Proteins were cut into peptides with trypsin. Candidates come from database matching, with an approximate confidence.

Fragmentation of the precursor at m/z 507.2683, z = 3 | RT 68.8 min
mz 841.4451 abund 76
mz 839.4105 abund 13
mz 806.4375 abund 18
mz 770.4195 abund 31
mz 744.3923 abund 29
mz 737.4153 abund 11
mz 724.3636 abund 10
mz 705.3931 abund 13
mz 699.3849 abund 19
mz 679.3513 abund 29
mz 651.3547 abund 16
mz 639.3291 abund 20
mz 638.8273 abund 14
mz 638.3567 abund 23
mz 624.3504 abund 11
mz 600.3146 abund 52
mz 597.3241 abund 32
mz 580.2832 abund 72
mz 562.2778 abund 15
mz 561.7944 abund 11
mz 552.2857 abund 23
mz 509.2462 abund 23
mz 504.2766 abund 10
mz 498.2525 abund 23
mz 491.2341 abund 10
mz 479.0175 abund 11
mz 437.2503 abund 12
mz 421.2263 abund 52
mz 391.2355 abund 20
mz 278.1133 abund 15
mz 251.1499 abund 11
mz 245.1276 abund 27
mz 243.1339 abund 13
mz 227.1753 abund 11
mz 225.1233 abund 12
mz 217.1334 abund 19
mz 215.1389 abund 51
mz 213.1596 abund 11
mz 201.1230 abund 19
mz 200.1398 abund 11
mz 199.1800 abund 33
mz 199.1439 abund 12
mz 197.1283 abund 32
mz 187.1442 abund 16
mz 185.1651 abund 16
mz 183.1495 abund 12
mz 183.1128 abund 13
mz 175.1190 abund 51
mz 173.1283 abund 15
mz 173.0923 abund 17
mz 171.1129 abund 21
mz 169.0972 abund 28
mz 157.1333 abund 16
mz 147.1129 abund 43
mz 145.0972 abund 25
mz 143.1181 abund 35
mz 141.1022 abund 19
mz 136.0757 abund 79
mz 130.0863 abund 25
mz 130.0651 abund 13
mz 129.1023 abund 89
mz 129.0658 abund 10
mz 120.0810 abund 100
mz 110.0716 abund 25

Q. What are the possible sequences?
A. HGGISGAVPFVWHR, 99%

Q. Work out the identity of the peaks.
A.
| m/z | ion |
|---|---|
| 175.1190 | y(1) |
| 498.2525 | y(3) |
| 597.3241 | y(4) |
| 744.3923 | y(5) |
| 841.4451 | y(6) |
| 421.2263 | y(6)(2+) |
| 509.2462 | b(6) |
| 580.2832 | b(7) |
| 679.3513 | b(8) |
| 491.2341 | b(6)-H2O |
| 562.2778 | b(7)-H2O |
| 552.2857 | a(7) |
| 651.3547 | a(8) |
| 110.0716 | imm. H |
| 120.0810 | imm. F |

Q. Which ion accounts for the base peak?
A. The ion at m/z 120.0810 is imm. F, corresponding to the immonium ion of phenylalanine.